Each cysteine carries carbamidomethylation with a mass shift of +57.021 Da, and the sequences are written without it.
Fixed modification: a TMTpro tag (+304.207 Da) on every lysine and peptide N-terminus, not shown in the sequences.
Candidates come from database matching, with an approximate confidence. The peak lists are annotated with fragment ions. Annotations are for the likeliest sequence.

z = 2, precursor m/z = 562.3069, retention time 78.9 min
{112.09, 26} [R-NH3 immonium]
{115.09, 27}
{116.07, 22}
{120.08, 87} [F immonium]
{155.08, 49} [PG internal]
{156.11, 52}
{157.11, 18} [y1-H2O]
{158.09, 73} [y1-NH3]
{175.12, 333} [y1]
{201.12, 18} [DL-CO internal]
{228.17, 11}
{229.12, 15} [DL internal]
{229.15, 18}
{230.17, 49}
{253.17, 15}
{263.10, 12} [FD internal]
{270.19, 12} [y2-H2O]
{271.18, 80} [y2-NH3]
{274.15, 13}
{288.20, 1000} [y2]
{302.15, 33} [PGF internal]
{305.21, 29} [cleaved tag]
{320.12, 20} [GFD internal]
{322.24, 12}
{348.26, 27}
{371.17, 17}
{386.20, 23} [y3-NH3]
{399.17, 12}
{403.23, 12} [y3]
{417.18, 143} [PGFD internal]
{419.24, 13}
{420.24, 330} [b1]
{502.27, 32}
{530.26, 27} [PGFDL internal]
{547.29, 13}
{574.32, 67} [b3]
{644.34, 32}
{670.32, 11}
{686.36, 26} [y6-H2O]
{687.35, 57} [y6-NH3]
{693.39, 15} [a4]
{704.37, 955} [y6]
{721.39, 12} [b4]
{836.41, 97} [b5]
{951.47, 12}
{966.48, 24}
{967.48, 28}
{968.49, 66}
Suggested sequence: DPGFDLR (prob. 98%)
Mods: only the fixed ones | Formula: C44[13C]7H79N11[15N]2O15 | Error: -0.1 ppm | Matched intensity: 88% | Cleavages seen: 5 of 6 | Organism: Homo sapiens | Order not shown by the fragments: P2-G3

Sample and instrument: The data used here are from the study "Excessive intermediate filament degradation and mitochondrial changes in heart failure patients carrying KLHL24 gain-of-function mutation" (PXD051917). Sampled organism(s): Homo sapiens. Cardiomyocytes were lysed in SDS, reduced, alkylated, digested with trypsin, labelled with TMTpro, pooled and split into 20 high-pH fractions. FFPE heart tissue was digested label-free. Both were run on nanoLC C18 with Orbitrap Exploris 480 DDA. Protein digestion was performed with trypsin. The measurements used Orbitrap Exploris 480 as the mass spectrometer and HCD for fragmentation.